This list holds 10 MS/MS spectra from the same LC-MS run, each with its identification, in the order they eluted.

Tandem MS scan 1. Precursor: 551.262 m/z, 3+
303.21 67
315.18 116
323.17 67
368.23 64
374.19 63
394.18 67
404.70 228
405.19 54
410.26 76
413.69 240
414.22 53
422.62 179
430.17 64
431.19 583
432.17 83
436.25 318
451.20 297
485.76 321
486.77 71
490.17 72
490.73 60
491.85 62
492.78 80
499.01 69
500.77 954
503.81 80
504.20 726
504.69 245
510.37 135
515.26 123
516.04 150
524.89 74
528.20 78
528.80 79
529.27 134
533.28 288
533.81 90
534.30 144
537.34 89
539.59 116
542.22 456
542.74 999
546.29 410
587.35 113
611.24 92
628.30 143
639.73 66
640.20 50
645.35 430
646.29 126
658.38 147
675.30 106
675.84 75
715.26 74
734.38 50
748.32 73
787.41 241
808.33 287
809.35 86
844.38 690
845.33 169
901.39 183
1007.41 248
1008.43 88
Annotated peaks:
303.21	y2
374.19	y3
431.19	y4
546.29	y5
645.35	y6
323.17	y6²⁺
808.33	y7
404.70	y7²⁺
628.30	b2
715.26	b3
844.38	b4
1007.41	b5
504.20	b5²⁺
611.24	b7²⁺
639.73	b8²⁺
675.30	b9²⁺
414.22	y4-NH3
528.20	y5-H2O
529.27	y5-NH3
432.17	y4+i
646.29	y6+i
809.35	y7+i
845.33	b4+i
1008.43	b5+i
Top hit: [+304.2071]-YC[+57.0215]SEYVDGAQR
Posterior probability: 0.99
Could also be: none in contention
Modified residues: a TMTpro tag on the N-terminus and carbamidomethylation on C2
Precursor neutral mass: 1650.764 Da

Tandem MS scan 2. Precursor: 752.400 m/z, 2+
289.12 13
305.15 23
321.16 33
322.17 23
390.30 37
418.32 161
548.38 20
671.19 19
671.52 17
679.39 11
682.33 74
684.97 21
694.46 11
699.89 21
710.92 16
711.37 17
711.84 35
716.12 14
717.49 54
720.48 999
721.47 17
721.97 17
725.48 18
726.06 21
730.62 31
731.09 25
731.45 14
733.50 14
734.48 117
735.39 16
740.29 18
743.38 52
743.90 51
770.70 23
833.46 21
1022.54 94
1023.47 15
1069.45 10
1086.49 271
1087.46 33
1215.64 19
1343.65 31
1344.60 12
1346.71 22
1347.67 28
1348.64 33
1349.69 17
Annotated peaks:
289.12	y2
1086.49	y10
418.32	b1
833.46	b5
1215.64	b9
390.30	a1
743.38	prec-H2O²⁺
1087.46	y10+i
Top hit: [+304.2071]-IPNGM[+15.9949]PGVENR
Posterior probability: 0.90
Could also be: none in contention
Modified residues: a TMTpro tag on the N-terminus and oxidation on M5
Precursor neutral mass: 1502.785 Da

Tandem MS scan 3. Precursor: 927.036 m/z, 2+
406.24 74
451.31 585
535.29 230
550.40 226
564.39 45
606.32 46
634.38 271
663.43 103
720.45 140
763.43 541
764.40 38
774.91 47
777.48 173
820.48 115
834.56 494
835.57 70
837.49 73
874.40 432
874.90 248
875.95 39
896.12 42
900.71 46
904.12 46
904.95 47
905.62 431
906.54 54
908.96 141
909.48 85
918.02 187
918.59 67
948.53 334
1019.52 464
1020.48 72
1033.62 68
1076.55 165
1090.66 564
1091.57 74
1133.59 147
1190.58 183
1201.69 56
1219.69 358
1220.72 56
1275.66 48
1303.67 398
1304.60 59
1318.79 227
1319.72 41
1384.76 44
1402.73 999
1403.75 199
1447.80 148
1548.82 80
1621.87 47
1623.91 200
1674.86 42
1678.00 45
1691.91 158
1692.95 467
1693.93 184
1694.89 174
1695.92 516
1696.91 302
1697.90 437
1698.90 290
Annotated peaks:
451.31	y1
550.40	y2
663.43	y3
720.45	y4
777.48	y5
834.56	y6
905.62	y7
1033.62	y8
1090.66	y9
1219.69	y10
1318.79	y11
1447.80	y12
406.24	b1
535.29	b2
634.38	b3
763.43	b4
820.48	b5
948.53	b6
1019.52	b7
1076.55	b8
1133.59	b9
1190.58	b10
1303.67	b11
1402.73	b12
1201.69	y10-H2O
1384.76	b12-H2O
606.32	a3
1275.66	a11
918.02	prec-H2O²⁺
764.40	b4+i
835.57	y6+i
906.54	y7+i
1020.48	b7+i
1091.57	y9+i
1220.72	y10+i
1304.60	b11+i
1319.72	y11+i
1403.75	b12+i
Top hit: [+304.2071]-TEVEGQAGGGLVK[+304.2071]
Posterior probability: 0.99
Could also be: none in contention
Modified residues: a TMTpro tag on the N-terminus and a TMTpro tag on K13
Precursor neutral mass: 1852.057 Da

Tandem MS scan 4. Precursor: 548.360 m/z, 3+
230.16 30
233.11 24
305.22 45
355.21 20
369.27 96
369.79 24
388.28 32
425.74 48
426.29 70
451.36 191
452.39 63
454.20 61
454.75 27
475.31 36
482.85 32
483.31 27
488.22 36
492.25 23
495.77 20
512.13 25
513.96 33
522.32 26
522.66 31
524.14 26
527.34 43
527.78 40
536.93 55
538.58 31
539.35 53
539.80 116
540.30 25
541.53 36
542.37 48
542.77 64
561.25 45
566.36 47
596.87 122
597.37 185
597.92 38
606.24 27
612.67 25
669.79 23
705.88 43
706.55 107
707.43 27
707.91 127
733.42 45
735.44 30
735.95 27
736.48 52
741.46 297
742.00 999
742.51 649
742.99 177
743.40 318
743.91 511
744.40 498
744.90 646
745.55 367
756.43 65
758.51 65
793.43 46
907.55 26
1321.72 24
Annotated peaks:
451.36	y1
566.36	y2
736.48	y4
793.43	y5
907.55	b3
482.85	b4²⁺
539.80	b5²⁺
597.37	b6²⁺
452.39	y1+i
Top hit: [+304.2071]-K[+304.2071]LGGLDK[+304.2071]
Posterior probability: 0.90
Could also be: none in contention
Modified residues: a TMTpro tag on the N-terminus, a TMTpro tag on K1 and a TMTpro tag on K7
Precursor neutral mass: 1642.058 Da

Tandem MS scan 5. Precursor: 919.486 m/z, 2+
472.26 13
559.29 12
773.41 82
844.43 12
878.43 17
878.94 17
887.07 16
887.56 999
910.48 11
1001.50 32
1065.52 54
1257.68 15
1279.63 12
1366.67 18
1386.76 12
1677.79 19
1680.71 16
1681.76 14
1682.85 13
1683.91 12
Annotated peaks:
472.26	y4
559.29	y5
773.41	y7
1001.50	y9
1065.52	b6
1279.63	b8
1366.67	b9
Top hit: [+304.2071]-M[+15.9949]EQQLDTLSPVTR
Posterior probability: 0.90
Could also be: none in contention
Modified residues: a TMTpro tag on the N-terminus and oxidation on M1
Precursor neutral mass: 1836.957 Da

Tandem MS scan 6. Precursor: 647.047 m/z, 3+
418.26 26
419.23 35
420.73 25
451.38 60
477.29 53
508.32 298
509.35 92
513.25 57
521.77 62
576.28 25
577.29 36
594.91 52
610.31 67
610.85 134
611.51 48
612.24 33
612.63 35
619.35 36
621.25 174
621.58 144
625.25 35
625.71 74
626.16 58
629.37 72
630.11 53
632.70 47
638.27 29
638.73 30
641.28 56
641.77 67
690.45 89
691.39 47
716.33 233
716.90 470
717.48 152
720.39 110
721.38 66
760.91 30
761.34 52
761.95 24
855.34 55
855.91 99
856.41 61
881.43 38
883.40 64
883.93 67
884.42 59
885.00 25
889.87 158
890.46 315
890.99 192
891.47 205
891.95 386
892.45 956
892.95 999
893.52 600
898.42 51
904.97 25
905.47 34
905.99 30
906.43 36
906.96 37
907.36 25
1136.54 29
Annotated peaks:
451.38	y1
508.32	y2
720.39	y4
760.91	y11²⁺
419.23	b1
577.29	b3
690.45	b4
610.85	b8²⁺
716.90	b10²⁺
509.35	y2+i
691.39	b4+i
721.38	y4+i
Top hit: [+304.2071]-NGTIPYLRPDGK[+304.2071]
Posterior probability: 0.90
Could also be: none in contention
Modified residues: a TMTpro tag on the N-terminus and a TMTpro tag on K12
Precursor neutral mass: 1938.119 Da

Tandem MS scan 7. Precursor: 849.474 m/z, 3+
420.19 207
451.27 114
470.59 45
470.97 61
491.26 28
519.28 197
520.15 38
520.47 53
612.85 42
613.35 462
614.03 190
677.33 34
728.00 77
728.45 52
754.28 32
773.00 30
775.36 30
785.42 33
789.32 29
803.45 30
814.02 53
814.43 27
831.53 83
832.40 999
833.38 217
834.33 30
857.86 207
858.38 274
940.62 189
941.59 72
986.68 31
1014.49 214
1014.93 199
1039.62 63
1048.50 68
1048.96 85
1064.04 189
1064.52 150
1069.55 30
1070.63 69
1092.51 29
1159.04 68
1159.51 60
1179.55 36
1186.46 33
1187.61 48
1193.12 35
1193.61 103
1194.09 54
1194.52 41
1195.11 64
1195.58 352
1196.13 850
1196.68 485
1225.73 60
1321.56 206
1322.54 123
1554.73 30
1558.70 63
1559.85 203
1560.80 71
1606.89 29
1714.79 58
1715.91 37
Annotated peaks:
451.27	y1
940.62	y3
470.97	y3²⁺
1039.62	y4
1225.73	y5
613.35	y5²⁺
728.00	y8²⁺
1714.79	y10
858.38	y10²⁺
1014.49	y13²⁺
1064.04	y14²⁺
420.19	b1
519.28	b2
1092.51	b7
1321.56	b10
754.28	b11²⁺
1048.96	b14²⁺
814.43	b5-H2O
491.26	a2
832.40	b5 or b13²⁺
520.15	b2+i
941.59	y3+i
1322.54	b10+i
1715.91	y10+i
Top hit: [+304.2071]-DVPTDPYGGDWVGK[+304.2071]K[+304.2071]
Posterior probability: 0.99
Could also be: none in contention
Modified residues: a TMTpro tag on the N-terminus, a TMTpro tag on K14 and a TMTpro tag on K15
Precursor neutral mass: 2545.400 Da

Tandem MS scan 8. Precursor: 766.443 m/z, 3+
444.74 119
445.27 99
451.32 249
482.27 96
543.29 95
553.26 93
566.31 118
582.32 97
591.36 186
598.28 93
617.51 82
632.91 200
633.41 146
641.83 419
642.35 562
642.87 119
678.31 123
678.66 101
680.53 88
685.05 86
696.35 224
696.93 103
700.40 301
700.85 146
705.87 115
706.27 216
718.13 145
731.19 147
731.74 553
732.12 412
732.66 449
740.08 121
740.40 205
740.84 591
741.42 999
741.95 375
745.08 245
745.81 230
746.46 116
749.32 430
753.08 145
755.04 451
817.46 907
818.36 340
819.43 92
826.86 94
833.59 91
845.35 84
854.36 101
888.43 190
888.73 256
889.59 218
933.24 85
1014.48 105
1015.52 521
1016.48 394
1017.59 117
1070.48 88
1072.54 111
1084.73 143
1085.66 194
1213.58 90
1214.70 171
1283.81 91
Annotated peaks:
482.27	y4
678.31	y6
888.73	y8
1084.73	y10
543.29	y10²⁺
642.35	y12²⁺
741.42	y14²⁺
854.36	y16²⁺
591.36	b4
817.46	b6
1015.52	b8
1213.58	b10
745.08	b13-H2O²⁺
445.27	b2-H2O or y8²⁺
818.36	b6+i
1016.48	b8+i
Top hit: [+304.2071]-ASGAPEPTPTPVPIPVPIPR
Posterior probability: 0.90
Could also be: none in contention
Modified residues: a TMTpro tag on the N-terminus
Precursor neutral mass: 2296.307 Da

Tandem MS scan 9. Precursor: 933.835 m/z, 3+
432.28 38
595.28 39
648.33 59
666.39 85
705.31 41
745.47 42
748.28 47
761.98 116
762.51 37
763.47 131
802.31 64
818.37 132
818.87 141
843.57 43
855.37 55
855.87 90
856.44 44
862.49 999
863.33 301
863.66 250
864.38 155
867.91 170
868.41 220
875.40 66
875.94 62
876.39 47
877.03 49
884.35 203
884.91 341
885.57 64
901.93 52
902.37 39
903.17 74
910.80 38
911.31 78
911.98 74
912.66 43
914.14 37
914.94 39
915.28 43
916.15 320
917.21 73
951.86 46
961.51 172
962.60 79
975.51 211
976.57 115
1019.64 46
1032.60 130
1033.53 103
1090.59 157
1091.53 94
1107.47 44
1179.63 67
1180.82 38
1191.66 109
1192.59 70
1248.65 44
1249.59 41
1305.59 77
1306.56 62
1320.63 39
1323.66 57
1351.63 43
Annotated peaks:
595.28	y5
666.39	y6
961.51	y9
1032.60	y10
1179.63	y11
855.87	y18²⁺
648.33	b3
763.47	b4
975.51	b6
1090.59	b7
1191.66	b8
1248.65	b9
1305.59	b10
884.91	b15²⁺
875.40	b15-H2O²⁺
862.49	y8 or b5
962.60	y9+i
976.57	b6+i
1033.53	y10+i
1091.53	b7+i
1180.82	y11+i
1192.59	b8+i
1249.59	b9+i
1306.56	b10+i
Top hit: [+304.2071]-TELDVLDTGGGSGNFAVPVALLGHR
Posterior probability: 0.99
Could also be: none in contention
Modified residues: a TMTpro tag on the N-terminus
Precursor neutral mass: 2798.483 Da

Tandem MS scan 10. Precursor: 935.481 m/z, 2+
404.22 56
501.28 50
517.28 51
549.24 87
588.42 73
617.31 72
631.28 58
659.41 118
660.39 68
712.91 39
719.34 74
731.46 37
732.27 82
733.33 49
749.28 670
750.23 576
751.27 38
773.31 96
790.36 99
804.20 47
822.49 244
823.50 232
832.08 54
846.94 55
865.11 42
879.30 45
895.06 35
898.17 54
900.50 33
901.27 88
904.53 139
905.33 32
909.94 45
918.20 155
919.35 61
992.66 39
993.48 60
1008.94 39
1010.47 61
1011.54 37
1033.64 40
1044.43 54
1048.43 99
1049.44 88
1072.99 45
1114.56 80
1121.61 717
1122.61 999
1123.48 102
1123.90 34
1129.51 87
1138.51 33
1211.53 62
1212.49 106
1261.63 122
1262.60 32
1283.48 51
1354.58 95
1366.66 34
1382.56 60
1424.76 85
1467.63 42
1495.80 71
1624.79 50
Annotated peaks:
749.28	y6
1048.43	y9
1211.53	y10
404.22	b1
517.28	b2
588.42	b3
659.41	b4
822.49	b5
992.66	b7
1121.61	b8
732.27	y6-NH3
733.33	y6-NH3+i
Top hit: [+304.2071]-VIAAYLGEPFEENN
Posterior probability: 0.99
Could also be: none in contention
Modified residues: a TMTpro tag on the N-terminus
Precursor neutral mass: 1868.947 Da

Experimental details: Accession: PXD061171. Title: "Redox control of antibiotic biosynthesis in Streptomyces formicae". Sample organism: Streptomyces formicae. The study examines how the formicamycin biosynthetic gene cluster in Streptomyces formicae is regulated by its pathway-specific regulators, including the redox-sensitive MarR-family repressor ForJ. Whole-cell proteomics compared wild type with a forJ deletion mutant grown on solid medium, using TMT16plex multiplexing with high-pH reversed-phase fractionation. Conditions of this sample: material: whole-cell biomass; medium: SFM agar; time: 5 days growth. The digestion used trypsin. Fragmentation: CID; instrument: Orbitrap Eclipse. Fragments were measured at unit resolution, so match them within 0.5 m/z.